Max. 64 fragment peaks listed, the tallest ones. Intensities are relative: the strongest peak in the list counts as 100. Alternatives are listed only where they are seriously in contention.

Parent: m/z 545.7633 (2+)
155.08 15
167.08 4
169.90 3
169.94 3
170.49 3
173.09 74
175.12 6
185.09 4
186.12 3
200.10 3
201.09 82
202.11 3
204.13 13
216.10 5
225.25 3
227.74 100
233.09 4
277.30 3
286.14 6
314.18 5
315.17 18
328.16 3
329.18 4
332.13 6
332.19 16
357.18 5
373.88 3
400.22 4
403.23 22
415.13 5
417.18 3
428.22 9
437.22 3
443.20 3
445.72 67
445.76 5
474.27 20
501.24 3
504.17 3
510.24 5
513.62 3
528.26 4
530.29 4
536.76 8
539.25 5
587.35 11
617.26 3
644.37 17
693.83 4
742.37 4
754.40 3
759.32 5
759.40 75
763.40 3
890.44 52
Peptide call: AEMN(deam)GLAAQGK
Estimated confidence: 0.99
Intensity explained: 70%
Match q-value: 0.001
Stretches of unproven order: G10-K11
Annotated peaks: {"173.09": "a2", "186.12": "y2-H2O", "200.10": "internal AQ", "201.09": "b2", "204.13": "y2", "286.14": "internal N(deam)GL", "314.18": "y3-H2O", "315.17": "y3-NH3", "328.16": "internal AAQG", "332.13": "b3", "332.19": "y3", "357.18": "internal N(deam)GLA", "403.23": "y4", "445.72": "y9^2", "474.27": "y5", "501.24": "y10-H2O^2", "504.17": "b5", "510.24": "y10^2", "536.76": "prec-H2O^2", "587.35": "y6", "617.26": "b6", "644.37": "y7", "742.37": "y8-NH3", "759.40": "y8", "890.44": "y9"}

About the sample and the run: The protease used was trypsin. Precursor fragmentation: HCD.